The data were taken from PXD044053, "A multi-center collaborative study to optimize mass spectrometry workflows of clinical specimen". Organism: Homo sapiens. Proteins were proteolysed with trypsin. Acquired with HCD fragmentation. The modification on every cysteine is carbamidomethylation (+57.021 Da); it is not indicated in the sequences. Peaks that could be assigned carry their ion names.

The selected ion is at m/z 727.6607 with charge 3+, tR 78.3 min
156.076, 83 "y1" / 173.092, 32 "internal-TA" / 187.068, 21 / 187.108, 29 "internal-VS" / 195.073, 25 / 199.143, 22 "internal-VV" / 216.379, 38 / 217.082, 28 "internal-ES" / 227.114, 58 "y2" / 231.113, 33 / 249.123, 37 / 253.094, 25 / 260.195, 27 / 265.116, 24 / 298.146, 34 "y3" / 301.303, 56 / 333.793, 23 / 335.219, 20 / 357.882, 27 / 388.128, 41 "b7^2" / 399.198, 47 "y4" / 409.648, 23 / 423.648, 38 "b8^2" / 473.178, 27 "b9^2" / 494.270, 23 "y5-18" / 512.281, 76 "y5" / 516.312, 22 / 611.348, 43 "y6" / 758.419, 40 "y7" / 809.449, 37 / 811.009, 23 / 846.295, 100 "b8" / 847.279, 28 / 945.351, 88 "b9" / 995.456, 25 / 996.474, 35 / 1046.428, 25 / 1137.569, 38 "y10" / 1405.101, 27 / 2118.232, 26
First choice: GHESCM[Oxidation]GAVVSEYFVLTAAH
Probability: 0.95
Other possibilities: nothing close
Mods: oxidation on M6
Calculated mass: 2179.9667 Da
Error: -2.9 ppm
Protein: Complement factor B (CFB, P00751)
Residues: 507-526
Observed mass: 2179.960 Da